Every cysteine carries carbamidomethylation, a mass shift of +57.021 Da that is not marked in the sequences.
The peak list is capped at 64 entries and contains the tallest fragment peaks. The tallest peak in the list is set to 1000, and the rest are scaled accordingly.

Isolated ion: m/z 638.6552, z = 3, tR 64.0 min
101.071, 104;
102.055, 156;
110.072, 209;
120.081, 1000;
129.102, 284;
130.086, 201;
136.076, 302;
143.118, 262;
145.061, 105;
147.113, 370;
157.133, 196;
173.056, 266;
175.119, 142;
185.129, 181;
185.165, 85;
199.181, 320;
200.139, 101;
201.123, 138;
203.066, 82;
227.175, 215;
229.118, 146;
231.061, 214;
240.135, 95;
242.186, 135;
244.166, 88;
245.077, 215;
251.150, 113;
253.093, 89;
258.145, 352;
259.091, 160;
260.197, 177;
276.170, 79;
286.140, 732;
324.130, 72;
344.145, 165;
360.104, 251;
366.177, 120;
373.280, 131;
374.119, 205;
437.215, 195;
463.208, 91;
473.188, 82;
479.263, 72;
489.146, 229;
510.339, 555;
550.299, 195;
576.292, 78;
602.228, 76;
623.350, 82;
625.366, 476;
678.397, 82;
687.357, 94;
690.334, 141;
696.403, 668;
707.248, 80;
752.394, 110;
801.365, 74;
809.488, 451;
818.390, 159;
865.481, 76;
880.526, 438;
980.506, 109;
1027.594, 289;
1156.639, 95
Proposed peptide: DGLLDDEEFALAN[Deamidated]HLIK, probability 99%
Modifications: deamidation on N13
Matched intensity: 80%
Cleavages seen: 12 of 16
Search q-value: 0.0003
Neutral mass: 1912.944 Da
Fragment assignments: 120.081 = imm(F); 286.140 = b3; 696.403 = y6; 510.339 = y4; 625.366 = y5; 809.488 = y7; 880.526 = y8; 147.113 = y1; 258.145 = a3; 199.181 = int. LL-CO; 1027.594 = y9; 129.102 = y1-H2O; 173.056 = b2; 360.104 = int. DDE; 489.146 = int. DDEE; 227.175 = int. LL; 245.077 = int. DE; 231.061 = int. DD; 110.072 = imm(H); 374.119 = int. DEE; 130.086 = y1-NH3; 157.133 = int. AL-CO; 437.215 = int. LAN[Deamidated]H; 185.129 = int. AL; 260.197 = y2; 344.145 = int. LDD; 259.091 = int. EE; 102.055 = imm(E); 229.118 = int. LD; 201.123 = int. LD-CO; 242.186 = y2-H2O; 373.280 = y3; 366.177 = int. N[Deamidated]HL; 251.150 = int. HL; 145.061 = a2; 1156.639 = y10; 253.093 = int. N[Deamidated]H; 203.066 = int. DD-CO; 473.188 = int. LDDE; 479.263 = int. N[Deamidated]HLI; 324.130 = int. AN[Deamidated]H

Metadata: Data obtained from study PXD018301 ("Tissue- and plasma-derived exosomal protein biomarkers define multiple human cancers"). The study covers Homo sapiens and Mus musculus. Sample details: strain: 4T1 (breast cancer cell line); material: exosomes from cell culture supernatant; extract: sequential ultracentrifugation, tryptic digest. The protease used was trypsin. The fragments were produced by HCD.